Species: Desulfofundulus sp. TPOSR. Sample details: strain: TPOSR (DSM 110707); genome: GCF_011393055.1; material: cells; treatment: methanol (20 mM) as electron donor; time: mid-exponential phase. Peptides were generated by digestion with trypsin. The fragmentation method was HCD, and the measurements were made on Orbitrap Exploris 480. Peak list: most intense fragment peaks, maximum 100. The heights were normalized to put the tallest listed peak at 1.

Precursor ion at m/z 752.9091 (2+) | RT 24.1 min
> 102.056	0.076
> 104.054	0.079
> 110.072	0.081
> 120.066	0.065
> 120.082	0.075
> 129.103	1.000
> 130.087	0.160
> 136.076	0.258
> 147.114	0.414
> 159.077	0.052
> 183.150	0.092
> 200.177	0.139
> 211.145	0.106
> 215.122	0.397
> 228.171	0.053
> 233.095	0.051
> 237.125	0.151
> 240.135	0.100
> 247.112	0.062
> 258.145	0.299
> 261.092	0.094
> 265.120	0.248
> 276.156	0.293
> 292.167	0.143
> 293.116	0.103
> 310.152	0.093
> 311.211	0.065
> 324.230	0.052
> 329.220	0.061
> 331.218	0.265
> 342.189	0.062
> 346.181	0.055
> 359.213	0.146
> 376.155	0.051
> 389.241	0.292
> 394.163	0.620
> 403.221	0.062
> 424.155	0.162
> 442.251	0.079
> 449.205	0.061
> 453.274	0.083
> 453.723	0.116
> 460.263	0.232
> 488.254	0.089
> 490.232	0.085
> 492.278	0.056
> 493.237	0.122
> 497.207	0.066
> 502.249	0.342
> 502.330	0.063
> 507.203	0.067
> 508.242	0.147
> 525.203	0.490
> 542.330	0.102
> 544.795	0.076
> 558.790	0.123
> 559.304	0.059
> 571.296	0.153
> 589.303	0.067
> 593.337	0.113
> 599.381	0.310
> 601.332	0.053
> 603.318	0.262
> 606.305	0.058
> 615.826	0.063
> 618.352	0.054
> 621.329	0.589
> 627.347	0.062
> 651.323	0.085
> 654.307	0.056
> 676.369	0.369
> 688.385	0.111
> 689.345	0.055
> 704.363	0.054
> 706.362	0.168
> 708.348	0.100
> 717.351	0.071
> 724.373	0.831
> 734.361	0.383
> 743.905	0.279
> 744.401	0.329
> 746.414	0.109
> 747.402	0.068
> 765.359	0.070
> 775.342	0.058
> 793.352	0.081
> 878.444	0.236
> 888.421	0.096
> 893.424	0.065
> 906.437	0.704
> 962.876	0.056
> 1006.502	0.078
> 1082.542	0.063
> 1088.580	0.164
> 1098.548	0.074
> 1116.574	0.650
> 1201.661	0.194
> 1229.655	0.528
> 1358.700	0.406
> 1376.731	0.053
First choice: EYTRENLPLLEK
Chance of being right: 99%
Competing matches: nothing close
Modifications: none
Error: +6.9 ppm
Bonds covered: 9 of 11
Measured neutral mass: 1503.804 Da
Order not fixed by the main ion series: R4-N6
Assigned peaks: 147.114: y1; 276.156: y2; 389.241: y3; 502.330: y4; 599.381: y5; 688.385: y11 2+; 293.116: b2; 394.163: b3; 793.352: b6; 906.437: b7; 453.723: b7 2+; 502.249: b8 2+; 1116.574: b9; 558.790: b9 2+; 1229.655: b10; 1358.700: b11; 129.103: y1-H2O; 130.087: y1-NH3; 258.145: y2-H2O; 376.155: b3-H2O; 775.342: b6-H2O; 888.421: b7-H2O; 102.056: a1; 265.120: a2; 765.359: a6; 878.444: a7; 1088.580: a9; 1201.661: a10; 743.905: precursor-H2O 2+; 744.401: precursor-NH3 2+; 183.150: internal LP-CO; 211.145: internal LP; 324.230: internal LPL; 453.274: internal PLLE; 136.076: immonium Y